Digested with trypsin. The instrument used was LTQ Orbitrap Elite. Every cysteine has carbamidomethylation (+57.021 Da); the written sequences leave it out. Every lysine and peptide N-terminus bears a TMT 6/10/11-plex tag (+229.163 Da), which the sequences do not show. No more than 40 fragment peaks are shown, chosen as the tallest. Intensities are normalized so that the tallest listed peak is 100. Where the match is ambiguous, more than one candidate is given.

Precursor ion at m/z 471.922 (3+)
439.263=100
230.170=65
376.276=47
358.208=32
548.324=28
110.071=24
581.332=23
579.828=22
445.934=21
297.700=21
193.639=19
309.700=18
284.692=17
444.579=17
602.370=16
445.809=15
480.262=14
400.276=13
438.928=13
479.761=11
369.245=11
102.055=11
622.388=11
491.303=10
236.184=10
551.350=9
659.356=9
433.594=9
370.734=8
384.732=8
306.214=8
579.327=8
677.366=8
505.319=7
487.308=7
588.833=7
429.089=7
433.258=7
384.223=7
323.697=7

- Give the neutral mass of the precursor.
  Evaluating 3 × (m/z − 1.00728) gives 1412.744 Da.

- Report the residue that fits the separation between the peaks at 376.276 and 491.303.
  The distance between the peaks is 115.027, which fits the residue mass of aspartate (D), 115.027.

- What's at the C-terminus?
  K = lysine.

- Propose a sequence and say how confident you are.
  1. RLS[Phospho]AEGDK (almost certain, 99%)

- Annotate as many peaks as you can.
  - immonium E, 102.055
- b1 2+, 193.639
- whole tag, 230.170
- b3-H3PO4 2+, 284.692
- y1, 376.276
- b5-H3PO4 2+, 384.732
- precursor-H3PO4 3+, 439.263
- y2, 491.303
- y3, 548.324
- y4-H2O, 659.356
- y4, 677.366

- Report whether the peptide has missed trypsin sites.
  1 missed, following R1.

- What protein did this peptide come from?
  Zinc finger, SWIM-type containing 8 (Zswim8, A0A8I6B124), residues 562 to 569.